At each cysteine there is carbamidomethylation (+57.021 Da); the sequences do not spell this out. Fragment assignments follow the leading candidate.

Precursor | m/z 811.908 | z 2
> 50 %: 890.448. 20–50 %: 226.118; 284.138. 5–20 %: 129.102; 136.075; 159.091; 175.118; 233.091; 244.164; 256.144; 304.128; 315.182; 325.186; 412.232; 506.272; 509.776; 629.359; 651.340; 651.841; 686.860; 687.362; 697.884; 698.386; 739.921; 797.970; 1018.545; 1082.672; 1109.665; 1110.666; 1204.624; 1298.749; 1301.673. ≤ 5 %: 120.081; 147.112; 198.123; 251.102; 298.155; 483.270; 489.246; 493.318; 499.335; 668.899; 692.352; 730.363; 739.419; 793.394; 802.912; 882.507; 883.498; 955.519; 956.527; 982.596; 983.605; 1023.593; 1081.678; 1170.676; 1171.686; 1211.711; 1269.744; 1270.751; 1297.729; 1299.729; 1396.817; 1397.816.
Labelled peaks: 136.075 imm. Y, 159.091 imm. W, 175.118 y1, 233.091 b2-H2O, 251.102 b2, 256.144 internal PW-CO, 284.138 internal PW, 304.128 b3-H2O, 315.182 internal WK, 412.232 internal PWK, 483.270 internal APWK, 489.246 y4-NH3, 506.272 y4, 509.776 y8^2, 651.340 y10^2, 651.841 y10^2 iso1, 686.860 y11^2, 687.362 y11^2 iso1, 692.352 y5, 793.394 y6, 890.448 y7, 1018.545 y8, 1204.624 y9, 1301.673 y10
Potential peptides:
* YSAPWKPTWPAYR, 99%
Mods: none
Formula: C80H107N19O18
Theoretical neutral mass: 1621.8041 Da
Intensity explained: 58%
Organism: Homo sapiens
Measured neutral mass: 1621.801 Da

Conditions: Organism(s): Homo sapiens. The study compares the secreted proteins (secretome) of parental MDA-MB-231 breast cancer cells and a bone-tropic subclone (1833). Both were grown under normoxia or hypoxia for 24 h. Conditioned media were analysed by label-free proteomics (two repeats) and by SILAC with standard and reverse labelling (two repeats). The sample: material: conditioned medium (secretome); treatment: normoxia (21% oxygen); time: 24 h; medium: serum-free DMEM; method: SILAC (heavy R10/K8 and light R0/K0, mixed 1:1); silac mix: bone tropic light, parental heavy. Fragmentation | HCD.